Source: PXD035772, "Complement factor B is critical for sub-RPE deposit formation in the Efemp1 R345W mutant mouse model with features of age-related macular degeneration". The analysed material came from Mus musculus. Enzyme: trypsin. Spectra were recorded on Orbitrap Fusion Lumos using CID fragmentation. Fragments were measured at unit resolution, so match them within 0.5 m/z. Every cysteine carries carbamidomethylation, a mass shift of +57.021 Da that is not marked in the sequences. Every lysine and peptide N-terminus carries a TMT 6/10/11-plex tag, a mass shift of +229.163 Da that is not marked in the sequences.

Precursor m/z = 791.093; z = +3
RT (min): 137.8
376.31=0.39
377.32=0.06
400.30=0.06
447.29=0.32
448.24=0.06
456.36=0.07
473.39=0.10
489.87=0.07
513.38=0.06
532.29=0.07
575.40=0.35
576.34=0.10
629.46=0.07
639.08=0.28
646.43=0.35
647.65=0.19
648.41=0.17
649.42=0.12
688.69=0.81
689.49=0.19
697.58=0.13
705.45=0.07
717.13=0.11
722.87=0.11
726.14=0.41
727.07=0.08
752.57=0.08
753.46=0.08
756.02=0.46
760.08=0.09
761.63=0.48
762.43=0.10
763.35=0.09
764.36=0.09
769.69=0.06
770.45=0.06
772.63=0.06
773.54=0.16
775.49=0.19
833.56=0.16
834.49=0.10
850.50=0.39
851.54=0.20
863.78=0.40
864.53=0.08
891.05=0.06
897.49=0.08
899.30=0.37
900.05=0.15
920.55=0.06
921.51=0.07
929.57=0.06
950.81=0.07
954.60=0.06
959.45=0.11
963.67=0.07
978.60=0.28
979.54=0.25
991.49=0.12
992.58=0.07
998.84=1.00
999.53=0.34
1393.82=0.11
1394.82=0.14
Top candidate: AVVNGYSASDTVGAGFAQAK (prob. 99%)
Molecular formula: C99[13C]8H169N25[15N]2O33
Share of listed intensity explained: 64%
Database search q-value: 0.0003
Protein match: Heat shock 70 kDa protein 12A (Hspa12a, Q8K0U4)
Residues: 261-280
Protein's organism: Mus musculus
Order taken from the database: A1-V2, V3-Y6, S9-V12, G15-F16
Identified fragments:
376.31	y1+
377.32	y1+ isotope
400.30	b2+
447.29	y2+
448.24	y2+ isotope
489.87	y8++
575.40	y3+
576.34	y3+ isotope
629.46	y4-NH3+
639.08	b11-H2O++ or y11-NH3++
646.43	y4+
688.69	b12-H2O++
697.58	b12++
717.13	b13-H2O++
726.14	b13++
752.57	b14-H2O++
761.63	b14++
775.49	y5-H2O+
833.56	b6+
834.49	b6+ isotope
850.50	y6+
863.78	b16++
899.30	b17++
920.55	b7+
921.51	y7+
978.60	y8+
991.49	b8+
992.58	b8+ isotope
998.84	b19++
1393.82	b12+